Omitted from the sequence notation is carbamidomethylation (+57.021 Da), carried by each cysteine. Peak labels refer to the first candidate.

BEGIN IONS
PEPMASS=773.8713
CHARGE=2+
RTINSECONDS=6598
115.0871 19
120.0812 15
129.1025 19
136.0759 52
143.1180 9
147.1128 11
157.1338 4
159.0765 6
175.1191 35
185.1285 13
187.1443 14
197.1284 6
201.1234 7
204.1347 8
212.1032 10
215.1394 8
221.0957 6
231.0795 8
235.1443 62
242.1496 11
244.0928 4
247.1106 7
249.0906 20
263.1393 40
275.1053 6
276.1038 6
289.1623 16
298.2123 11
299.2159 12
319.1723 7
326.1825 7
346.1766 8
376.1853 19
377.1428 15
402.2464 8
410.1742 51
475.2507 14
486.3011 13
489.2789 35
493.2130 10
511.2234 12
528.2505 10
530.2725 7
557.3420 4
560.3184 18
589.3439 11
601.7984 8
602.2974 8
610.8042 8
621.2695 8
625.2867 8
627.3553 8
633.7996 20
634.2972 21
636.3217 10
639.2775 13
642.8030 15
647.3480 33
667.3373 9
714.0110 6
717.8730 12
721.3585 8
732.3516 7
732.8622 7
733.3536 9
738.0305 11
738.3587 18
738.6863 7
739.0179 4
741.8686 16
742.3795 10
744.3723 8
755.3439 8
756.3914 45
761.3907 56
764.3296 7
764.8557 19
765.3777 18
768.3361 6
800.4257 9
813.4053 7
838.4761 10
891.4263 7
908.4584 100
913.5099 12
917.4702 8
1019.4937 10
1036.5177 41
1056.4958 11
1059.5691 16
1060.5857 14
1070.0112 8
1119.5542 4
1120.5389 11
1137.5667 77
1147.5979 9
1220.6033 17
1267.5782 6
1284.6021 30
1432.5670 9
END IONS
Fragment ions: [(175.12, "y1"), (289.16, "y2"), (402.25, "y3"), (489.28, "y4"), (560.32, "y5"), (647.35, "y6"), (761.39, "y7"), (908.46, "y8"), (1036.52, "y9"), (1137.57, "y10"), (1284.60, "y11"), (642.80, "y11++"), (263.14, "b2"), (410.17, "b3"), (511.22, "b4"), (639.28, "b5"), (891.43, "y8-NH3"), (1019.49, "y9-NH3"), (1119.55, "y10-H2O"), (1120.54, "y10-NH3"), (1220.60, "y11-CH4SO"), (1267.58, "y11-NH3"), (610.80, "y11-CH4SO++"), (633.80, "y11-H2O++"), (634.30, "y11-NH3++"), (346.18, "b3-CH4SO"), (493.21, "b4-H2O"), (621.27, "b5-H2O"), (768.34, "b6-H2O"), (235.14, "a2"), (741.87, "prec-CH4SO++"), (159.08, "internal SA"), (201.12, "internal SL"), (221.10, "internal M(ox)T-CO"), (231.08, "internal M(ox)T-H2O"), (247.11, "internal VM(ox)"), (249.09, "internal M(ox)T"), (120.08, "imm. F"), (136.08, "imm. Y")]
Peptide: YVM(ox)TQFNSASLNR
P(correct): 0.99
Molecular formula: C66H103N19O22S
Monoisotopic mass: 1545.7246 Da
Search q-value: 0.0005
Measured neutral mass: 1545.728 Da
Specificity: one end was not made by the enzyme
Order not fixed by the main ion series: Y1-V2

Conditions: The sample: organism: Synechococcus; treatment: cyanophage infection. For digestion, trypsin was used. MS/MS on Q Exactive, fragmentation by HCD.